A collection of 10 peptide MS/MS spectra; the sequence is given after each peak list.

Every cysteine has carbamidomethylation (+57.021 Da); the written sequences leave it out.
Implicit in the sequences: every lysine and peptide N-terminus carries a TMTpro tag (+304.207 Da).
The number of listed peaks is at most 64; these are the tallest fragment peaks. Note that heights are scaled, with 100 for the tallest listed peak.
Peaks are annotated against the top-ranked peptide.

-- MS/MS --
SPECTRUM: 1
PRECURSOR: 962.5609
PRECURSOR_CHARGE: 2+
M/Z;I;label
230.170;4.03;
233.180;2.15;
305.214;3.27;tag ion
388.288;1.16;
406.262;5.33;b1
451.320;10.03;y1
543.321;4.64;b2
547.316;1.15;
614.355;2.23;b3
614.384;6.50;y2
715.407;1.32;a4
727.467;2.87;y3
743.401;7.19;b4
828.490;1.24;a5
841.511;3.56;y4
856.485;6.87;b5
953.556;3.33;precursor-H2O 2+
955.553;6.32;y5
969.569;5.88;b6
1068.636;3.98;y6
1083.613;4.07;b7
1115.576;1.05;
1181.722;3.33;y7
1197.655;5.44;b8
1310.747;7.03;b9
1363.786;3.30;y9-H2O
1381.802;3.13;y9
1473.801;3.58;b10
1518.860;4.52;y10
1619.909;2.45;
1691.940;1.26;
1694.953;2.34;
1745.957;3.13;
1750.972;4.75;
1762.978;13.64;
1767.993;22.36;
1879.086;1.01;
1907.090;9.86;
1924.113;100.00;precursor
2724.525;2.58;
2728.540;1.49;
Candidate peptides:
1. THAELLNNLYK, high, 99%

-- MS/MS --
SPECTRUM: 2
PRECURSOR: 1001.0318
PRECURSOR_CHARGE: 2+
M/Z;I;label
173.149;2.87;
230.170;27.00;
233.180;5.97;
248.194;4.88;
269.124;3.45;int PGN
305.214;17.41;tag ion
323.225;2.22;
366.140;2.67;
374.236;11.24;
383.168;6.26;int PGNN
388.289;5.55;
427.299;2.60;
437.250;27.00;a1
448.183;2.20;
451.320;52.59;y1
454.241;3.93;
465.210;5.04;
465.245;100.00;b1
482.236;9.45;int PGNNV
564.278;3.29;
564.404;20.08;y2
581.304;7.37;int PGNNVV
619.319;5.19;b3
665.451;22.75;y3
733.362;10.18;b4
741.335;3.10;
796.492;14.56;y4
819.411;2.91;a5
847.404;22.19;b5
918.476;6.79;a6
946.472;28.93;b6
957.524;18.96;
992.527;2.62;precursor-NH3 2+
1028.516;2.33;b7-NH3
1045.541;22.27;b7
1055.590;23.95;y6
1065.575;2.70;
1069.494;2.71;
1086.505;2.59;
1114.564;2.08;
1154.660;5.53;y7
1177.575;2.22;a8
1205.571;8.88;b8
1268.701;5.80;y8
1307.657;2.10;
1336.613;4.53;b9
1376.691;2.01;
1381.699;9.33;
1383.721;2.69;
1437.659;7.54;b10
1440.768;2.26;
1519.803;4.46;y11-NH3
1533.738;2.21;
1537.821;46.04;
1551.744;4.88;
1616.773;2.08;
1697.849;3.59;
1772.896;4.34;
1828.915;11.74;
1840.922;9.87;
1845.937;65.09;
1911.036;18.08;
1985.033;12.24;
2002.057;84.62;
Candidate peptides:
1. CPGNNVVCMTLK, high, 99%

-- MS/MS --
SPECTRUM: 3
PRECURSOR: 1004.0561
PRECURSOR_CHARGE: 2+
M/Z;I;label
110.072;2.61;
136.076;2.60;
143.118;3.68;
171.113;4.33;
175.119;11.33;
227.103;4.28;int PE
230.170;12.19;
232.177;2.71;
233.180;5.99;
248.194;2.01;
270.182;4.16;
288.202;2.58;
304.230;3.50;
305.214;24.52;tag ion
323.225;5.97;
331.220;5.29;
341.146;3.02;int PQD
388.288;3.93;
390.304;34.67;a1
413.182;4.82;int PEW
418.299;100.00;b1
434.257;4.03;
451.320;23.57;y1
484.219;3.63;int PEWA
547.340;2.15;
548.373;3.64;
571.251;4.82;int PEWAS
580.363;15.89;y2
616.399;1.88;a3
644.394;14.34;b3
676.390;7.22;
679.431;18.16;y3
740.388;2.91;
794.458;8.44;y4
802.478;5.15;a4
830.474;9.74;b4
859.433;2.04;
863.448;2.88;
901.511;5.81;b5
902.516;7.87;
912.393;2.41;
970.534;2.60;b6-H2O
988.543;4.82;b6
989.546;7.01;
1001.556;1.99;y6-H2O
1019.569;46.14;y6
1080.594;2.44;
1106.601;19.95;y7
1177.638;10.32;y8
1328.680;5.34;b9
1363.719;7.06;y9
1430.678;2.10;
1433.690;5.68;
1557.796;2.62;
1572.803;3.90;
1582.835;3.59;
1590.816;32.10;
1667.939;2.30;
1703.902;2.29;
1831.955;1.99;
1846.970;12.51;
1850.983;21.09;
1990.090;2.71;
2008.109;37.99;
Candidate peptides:
1. LPEWASPQDVEK, high, 99%

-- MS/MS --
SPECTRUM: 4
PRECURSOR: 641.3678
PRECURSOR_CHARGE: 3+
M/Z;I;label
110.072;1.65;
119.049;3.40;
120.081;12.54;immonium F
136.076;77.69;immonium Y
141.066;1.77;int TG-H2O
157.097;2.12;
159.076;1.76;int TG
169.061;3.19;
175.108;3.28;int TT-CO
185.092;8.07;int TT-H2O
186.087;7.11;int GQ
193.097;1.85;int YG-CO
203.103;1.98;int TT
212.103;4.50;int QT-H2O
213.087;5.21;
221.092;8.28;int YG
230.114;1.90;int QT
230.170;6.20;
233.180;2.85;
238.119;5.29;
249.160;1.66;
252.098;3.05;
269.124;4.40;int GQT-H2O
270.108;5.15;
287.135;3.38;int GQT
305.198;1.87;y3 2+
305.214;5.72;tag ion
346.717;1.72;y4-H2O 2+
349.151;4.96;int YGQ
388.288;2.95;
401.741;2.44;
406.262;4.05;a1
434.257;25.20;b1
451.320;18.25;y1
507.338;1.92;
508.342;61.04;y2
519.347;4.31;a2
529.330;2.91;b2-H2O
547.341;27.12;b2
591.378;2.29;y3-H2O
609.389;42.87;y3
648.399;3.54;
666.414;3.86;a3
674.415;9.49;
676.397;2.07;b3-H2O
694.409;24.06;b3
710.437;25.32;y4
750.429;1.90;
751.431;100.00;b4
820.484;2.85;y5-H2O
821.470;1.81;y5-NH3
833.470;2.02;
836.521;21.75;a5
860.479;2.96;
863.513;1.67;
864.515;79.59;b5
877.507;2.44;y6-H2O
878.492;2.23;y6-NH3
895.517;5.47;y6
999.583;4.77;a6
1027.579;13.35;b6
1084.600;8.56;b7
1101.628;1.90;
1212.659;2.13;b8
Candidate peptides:
1. EIFGLYGQTTGK, high, 99%

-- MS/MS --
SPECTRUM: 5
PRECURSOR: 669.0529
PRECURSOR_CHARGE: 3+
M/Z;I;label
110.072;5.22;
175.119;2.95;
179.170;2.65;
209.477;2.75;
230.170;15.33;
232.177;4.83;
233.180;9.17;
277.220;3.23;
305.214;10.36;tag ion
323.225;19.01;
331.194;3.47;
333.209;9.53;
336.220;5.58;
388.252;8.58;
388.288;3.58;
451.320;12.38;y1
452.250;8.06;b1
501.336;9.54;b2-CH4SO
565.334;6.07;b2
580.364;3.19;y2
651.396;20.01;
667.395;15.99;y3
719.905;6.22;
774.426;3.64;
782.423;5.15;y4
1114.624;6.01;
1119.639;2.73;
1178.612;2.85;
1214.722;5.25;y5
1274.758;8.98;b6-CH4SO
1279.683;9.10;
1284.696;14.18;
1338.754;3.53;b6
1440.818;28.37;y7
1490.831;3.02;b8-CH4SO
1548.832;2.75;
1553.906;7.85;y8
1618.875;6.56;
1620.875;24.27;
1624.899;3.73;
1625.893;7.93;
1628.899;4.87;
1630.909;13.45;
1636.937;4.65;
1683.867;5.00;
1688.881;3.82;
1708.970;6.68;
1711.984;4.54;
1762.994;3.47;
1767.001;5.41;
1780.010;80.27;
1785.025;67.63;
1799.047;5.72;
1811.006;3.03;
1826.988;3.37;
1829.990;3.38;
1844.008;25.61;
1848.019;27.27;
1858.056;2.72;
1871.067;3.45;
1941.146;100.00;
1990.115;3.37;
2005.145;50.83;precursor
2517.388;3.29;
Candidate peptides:
1. M[Oxidation]LPEKDSEK, fairly high, 90%

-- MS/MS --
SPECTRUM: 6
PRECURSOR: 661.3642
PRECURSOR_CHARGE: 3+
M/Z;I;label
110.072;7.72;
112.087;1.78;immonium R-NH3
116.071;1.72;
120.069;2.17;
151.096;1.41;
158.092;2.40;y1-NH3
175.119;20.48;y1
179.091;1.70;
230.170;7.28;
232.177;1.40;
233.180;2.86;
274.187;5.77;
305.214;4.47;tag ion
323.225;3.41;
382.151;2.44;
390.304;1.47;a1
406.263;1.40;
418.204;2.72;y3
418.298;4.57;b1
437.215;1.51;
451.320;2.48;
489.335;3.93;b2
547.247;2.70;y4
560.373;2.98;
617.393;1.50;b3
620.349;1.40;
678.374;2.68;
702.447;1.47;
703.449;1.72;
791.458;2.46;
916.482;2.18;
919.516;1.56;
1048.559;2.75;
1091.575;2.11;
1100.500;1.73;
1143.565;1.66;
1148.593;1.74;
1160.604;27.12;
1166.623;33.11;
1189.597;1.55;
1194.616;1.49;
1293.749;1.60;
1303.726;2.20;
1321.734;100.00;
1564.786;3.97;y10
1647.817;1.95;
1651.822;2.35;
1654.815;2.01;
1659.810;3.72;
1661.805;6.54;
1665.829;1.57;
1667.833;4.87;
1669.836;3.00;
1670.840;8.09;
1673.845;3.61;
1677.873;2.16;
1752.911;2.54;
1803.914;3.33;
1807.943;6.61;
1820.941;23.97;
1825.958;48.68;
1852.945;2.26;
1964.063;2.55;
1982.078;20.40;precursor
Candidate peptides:
1. LAQQEKEEQDR, fairly high, 90%

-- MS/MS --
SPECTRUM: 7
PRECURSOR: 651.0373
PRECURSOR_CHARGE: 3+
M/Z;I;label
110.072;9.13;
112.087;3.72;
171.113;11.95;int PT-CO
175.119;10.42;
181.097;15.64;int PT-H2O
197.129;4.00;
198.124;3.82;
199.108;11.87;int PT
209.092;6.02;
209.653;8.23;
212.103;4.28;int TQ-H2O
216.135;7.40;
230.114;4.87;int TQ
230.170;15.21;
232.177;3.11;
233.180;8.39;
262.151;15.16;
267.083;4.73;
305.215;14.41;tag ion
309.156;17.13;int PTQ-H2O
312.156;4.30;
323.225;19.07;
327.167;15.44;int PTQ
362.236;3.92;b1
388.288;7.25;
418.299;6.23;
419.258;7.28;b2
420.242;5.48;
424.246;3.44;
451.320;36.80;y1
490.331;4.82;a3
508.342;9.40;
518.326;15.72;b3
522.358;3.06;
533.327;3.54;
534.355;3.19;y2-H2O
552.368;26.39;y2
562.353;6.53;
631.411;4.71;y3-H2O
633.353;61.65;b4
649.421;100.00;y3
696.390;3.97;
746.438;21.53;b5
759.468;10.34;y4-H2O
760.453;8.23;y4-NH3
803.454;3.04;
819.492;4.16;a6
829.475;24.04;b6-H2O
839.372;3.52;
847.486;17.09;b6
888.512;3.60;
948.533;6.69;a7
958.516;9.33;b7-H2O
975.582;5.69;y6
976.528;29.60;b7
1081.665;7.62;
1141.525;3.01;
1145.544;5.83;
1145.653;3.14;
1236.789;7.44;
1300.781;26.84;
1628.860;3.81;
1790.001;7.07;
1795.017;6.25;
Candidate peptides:
1. GGVDLTEPTQPTK, high, 99%

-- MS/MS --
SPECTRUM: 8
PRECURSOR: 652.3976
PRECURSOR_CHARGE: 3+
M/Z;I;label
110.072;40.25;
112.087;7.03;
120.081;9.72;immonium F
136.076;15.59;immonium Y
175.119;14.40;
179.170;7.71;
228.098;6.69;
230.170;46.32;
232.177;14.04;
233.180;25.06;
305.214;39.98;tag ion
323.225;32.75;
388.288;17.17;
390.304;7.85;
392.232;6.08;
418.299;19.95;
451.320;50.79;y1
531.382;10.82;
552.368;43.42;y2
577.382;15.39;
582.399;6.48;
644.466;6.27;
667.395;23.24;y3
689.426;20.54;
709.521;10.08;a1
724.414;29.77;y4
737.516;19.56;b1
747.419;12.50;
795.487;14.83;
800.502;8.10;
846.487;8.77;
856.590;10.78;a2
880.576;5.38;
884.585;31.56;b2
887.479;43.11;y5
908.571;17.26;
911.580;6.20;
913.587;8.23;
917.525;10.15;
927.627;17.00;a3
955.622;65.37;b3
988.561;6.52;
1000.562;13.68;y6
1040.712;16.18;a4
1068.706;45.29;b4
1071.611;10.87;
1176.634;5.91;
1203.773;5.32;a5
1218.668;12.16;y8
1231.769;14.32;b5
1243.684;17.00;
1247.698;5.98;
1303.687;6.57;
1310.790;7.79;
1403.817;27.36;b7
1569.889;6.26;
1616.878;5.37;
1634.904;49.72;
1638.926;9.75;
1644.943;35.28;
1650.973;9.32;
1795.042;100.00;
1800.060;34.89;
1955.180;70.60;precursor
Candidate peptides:
1. KFAIYGDTK, high, 99%

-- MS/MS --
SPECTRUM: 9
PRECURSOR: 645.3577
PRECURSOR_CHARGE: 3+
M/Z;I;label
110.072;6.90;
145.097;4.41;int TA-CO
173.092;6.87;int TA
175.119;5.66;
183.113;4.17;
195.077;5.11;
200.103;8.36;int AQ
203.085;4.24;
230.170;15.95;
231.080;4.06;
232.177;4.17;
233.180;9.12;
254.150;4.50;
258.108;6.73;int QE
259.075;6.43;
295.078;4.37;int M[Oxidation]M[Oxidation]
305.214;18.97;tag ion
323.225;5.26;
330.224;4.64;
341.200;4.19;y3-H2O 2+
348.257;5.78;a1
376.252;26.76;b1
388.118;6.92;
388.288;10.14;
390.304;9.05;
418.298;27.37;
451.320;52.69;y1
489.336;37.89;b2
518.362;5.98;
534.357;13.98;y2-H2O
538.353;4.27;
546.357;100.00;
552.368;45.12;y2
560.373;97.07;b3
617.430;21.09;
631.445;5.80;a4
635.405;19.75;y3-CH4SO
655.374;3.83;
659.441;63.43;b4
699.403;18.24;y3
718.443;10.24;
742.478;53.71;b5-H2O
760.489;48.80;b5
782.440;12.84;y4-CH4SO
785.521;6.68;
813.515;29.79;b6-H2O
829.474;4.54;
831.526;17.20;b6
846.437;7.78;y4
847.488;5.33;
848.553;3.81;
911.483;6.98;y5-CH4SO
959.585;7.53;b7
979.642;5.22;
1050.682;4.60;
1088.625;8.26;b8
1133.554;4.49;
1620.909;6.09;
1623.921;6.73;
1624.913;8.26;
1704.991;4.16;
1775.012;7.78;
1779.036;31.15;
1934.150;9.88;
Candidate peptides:
1. AIAVTAQEM[Oxidation]M[Oxidation]TK, high, 99%

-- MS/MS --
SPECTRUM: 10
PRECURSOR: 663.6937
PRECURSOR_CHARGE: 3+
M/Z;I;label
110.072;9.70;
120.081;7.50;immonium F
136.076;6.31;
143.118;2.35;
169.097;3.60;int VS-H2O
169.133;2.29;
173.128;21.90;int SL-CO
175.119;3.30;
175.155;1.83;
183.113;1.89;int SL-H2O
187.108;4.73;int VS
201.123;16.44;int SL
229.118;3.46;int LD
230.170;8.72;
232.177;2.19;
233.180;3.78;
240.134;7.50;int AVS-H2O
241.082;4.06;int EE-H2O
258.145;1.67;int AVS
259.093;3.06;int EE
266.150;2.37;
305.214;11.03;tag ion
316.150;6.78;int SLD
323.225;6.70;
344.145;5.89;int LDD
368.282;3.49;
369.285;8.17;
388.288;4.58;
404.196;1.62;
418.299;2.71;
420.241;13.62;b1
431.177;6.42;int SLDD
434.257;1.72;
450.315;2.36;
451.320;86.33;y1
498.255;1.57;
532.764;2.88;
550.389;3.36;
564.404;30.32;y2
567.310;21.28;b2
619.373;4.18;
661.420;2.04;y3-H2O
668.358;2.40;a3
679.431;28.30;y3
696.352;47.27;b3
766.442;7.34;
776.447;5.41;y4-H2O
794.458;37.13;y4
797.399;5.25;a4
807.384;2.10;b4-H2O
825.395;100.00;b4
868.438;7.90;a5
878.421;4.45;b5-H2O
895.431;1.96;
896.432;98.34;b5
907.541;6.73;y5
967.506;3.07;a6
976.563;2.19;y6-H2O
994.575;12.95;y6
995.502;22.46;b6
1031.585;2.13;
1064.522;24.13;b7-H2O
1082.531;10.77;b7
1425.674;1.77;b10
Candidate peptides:
1. DFEEAVSLDDLK, high, 99%

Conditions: Sample: Python bivittatus. Digestion of the proteins employed trypsin. Spectrometer: Q Exactive HF-X. The peak lists were processed by MaxQuant, which moves fragments of known charge to their 1+ m/z.